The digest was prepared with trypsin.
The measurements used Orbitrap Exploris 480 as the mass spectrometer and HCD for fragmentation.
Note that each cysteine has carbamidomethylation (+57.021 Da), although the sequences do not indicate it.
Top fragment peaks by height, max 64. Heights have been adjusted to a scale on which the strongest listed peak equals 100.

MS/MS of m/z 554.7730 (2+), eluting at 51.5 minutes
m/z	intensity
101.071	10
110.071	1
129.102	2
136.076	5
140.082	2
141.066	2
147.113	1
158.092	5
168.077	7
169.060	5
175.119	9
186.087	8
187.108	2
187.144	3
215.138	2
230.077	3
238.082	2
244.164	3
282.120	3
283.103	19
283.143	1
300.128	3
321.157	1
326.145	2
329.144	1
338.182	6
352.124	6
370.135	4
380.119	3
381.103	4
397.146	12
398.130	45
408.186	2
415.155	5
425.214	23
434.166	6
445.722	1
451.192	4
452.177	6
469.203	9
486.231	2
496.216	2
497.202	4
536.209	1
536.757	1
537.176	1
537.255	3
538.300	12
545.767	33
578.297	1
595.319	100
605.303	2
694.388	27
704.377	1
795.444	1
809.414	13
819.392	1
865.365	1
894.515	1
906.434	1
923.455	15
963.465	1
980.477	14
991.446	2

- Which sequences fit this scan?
  QGNDVGLSYR [99%]

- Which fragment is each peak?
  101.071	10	a1
110.071	1	unknown
129.102	2	unknown
136.076	5	Imm-Y
140.082	2	unknown
141.066	2	unknown
147.113	1	unknown
158.092	5	a2
168.077	7	b2-H2O
169.060	5	b2-NH3
175.119	9	y1
186.087	8	b2
187.108	2	unknown
187.144	3	unknown
215.138	2	unknown
230.077	3	internal ND
238.082	2	unknown
244.164	3	unknown
282.120	3	b3-H2O
283.103	19	b3-NH3
283.143	1	unknown
300.128	3	b3
321.157	1	y2-NH3
326.145	2	unknown
329.144	1	internal NDV
338.182	6	y2
352.124	6	unknown
370.135	4	unknown
380.119	3	unknown
381.103	4	unknown
397.146	12	b4-H2O
398.130	45	b4-NH3
408.186	2	y3-NH3
415.155	5	b4
425.214	23	y3
434.166	6	unknown
445.722	1	unknown
451.192	4	unknown
452.177	6	unknown
469.203	9	unknown
486.231	2	unknown
496.216	2	b5-H2O
497.202	4	b5-NH3
536.209	1	unknown
536.757	1	unknown
537.176	1	unknown
537.255	3	unknown
538.300	12	y4
545.767	33	prec-H2O(2+)
578.297	1	y5-NH3
595.319	100	y5
605.303	2	unknown
694.388	27	y6
704.377	1	unknown
795.444	1	unknown
809.414	13	y7
819.392	1	unknown
865.365	1	unknown
894.515	1	unknown
906.434	1	y8-NH3
923.455	15	y8
963.465	1	unknown
980.477	14	y9
991.446	2	unknown

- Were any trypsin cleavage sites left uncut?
  No, none.

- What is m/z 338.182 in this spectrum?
  m/z 338.182 is identified as y2, representing the last 2 residues (YR), charge 1+.

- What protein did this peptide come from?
  Peptide methionine sulfoxide reductase MsrA (msrA, Q1M943, Rhizobium johnstonii), residues 83 to 92; it is shared, with other genes numbering 1.